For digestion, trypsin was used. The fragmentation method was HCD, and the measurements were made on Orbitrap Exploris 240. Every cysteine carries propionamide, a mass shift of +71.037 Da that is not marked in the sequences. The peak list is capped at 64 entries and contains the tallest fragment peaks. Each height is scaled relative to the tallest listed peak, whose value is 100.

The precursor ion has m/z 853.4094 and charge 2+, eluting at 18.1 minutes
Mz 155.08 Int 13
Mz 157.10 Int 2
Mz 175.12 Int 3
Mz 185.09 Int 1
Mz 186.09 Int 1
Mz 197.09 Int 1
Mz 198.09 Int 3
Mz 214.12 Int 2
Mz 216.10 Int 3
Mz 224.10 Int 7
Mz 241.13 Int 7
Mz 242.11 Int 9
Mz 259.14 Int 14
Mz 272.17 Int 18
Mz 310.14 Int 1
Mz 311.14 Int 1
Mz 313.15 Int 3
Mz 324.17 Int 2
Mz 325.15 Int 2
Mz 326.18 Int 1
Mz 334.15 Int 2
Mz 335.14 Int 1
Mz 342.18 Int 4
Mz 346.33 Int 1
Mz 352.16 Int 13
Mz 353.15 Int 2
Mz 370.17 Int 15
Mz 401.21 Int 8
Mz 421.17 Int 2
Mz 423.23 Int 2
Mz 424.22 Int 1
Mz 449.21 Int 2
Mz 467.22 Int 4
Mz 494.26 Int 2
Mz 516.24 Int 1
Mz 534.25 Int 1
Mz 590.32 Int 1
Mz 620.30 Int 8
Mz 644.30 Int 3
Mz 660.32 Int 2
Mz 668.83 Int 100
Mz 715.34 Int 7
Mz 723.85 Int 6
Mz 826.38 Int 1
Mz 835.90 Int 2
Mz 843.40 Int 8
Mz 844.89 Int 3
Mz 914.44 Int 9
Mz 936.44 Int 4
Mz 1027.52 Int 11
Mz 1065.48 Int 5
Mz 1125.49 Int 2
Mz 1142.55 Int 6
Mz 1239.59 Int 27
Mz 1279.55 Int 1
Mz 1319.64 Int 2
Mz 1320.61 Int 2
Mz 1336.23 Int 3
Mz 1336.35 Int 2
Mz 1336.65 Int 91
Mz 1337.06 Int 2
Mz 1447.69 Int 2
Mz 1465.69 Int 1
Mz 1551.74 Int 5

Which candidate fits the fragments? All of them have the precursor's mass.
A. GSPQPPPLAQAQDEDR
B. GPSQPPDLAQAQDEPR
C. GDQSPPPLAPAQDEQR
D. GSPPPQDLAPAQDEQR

Answer: B
Matched b and y ion counts: 9 for A, 19 for B, 4 for C and 6 for D.

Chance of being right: 0.99
Interpreted peaks: b2 = 155.08, internal PS-CO = 157.10, y1 = 175.12, internal PS = 185.09, internal SQ-H2O = 198.09, a3 = 214.12, internal SQ = 216.10, b3-H2O = 224.10, b3 = 242.11, y2 = 272.17, internal PPD = 310.14, internal PSQ = 313.15, a4 = 342.18, b4-H2O = 352.16, b4-NH3 = 353.15, b4 = 370.17, y3 = 401.21, internal PPDL = 423.23, b5-H2O = 449.21, b5 = 467.22, y4 = 516.24, y11++ = 620.30, y5 = 644.30, y12-NH3++ = 660.32, y12++ = 668.83, y6 = 715.34, y13-H2O++ = 723.85, y7-NH3 = 826.38, y7 = 843.40, parent-NH3++ = 844.89, y8 = 914.44, y9 = 1027.52, y10 = 1142.55, y11 = 1239.59, y12-NH3 = 1319.64, y12 = 1336.65, y13-NH3 = 1447.69, y14 = 1551.74